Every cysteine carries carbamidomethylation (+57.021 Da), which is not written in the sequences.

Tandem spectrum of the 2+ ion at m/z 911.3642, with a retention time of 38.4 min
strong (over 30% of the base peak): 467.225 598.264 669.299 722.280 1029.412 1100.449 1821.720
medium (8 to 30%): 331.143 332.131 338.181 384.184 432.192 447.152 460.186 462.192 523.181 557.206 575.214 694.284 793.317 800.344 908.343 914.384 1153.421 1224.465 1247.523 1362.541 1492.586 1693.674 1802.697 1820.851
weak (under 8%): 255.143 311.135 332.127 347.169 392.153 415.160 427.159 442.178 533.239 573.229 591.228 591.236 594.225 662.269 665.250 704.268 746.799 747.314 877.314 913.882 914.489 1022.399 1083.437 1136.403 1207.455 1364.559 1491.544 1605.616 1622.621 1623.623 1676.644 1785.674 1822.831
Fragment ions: 338.18 is y2 +YR | 467.23 is y3 +E | 598.26 is y4 +M | 669.30 is y5 +A | 800.34 is y6 +M | 914.38 is y7 +N | 1029.41 is y8 +D | 1100.45 is y9 +A | 1247.52 is y10 +F | 1362.54 is y11 +D | 1622.62 is y13 +ME | 1693.67 is y14 +A | 331.14 is b4 | 460.19 is b5 +E | 575.21 is b6 +D | 722.28 is b7 +F | 793.32 is b8 +A | 908.34 is b9 +D | 1153.42 is b11 +NM | 1224.47 is b12 +A | 1676.64 is y14-NH3 | 442.18 is b5-H2O | 557.21 is b6-H2O | 704.27 is b7-H2O | 1136.40 is b11-NH3 | 432.19 is a5 | 694.28 is a7 | 1821.72 is parent | 332.13 is AME internal | 447.15 is AMED internal | 523.18 is MEDF internal | 1623.62 is y13 M+1
ID: GAAMEDFADNMAMEYR - firm
Calculated monoisotopic mass: 1820.7168 Da; Backbone bonds with an ion: 13 of 15; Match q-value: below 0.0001; From protein: 3-hydroxyisobutyryl-CoA hydrolase (CCNA_01414, A0A0H3C7V7); Protein positions: 277-292; Species: Caulobacter vibrioides; Neutral mass: 1820.714 Da

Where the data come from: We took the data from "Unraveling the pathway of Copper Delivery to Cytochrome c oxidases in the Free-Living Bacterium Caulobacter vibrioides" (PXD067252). Sample source (organism): Caulobacter vibrioides NA1000. Recorded for this sample: strain: NA1000; material: whole cells. Protein digestion was performed with trypsin. The mass spectrometer used for acquisition was timsTOF Pro.